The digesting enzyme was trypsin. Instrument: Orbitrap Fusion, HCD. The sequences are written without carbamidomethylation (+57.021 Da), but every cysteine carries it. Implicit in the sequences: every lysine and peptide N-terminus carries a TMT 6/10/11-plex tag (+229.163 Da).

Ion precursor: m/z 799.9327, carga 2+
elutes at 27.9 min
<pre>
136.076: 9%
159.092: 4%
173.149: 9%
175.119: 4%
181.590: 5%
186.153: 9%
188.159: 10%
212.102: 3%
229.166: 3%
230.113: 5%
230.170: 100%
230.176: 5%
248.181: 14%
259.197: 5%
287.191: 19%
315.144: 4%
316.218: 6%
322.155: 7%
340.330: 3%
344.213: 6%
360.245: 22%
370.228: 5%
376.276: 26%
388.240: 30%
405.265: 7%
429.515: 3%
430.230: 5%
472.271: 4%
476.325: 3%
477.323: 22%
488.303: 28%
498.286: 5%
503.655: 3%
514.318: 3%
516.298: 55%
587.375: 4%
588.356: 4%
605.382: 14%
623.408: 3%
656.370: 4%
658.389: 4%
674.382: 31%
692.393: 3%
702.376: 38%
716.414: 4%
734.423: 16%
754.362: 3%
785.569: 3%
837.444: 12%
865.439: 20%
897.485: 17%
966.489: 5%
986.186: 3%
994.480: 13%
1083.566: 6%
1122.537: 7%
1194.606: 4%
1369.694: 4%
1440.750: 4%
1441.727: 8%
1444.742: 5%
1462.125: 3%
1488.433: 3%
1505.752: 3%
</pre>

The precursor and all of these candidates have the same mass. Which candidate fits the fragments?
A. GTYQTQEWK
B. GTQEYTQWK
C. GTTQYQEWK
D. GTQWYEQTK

GTQWYEQTK, listed as D.

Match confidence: 99%
Peak assignments: 376.276 [y1], 477.323 [y2], 605.382 [y3], 734.423 [y4], 897.485 [y5], 1083.566 [y6], 287.191 [b1], 388.240 [b2], 516.298 [b3], 702.376 [b4], 865.439 [b5], 994.480 [b6], 1122.537 [b7], 587.375 [y3-H2O], 588.356 [y3-NH3], 716.414 [y4-H2O], 1194.606 [y7-NH3], 370.228 [b2-H2O], 498.286 [b3-H2O], 259.197 [a1], 360.245 [a2], 488.303 [a3], 674.382 [a4], 837.444 [a5], 966.489 [a6], 212.102 [TQ-H2O internal], 230.113 [TQ internal], 315.144 [QW internal], 136.076 [Imm-Y], 159.092 [Imm-W], 230.170 [cleaved tag]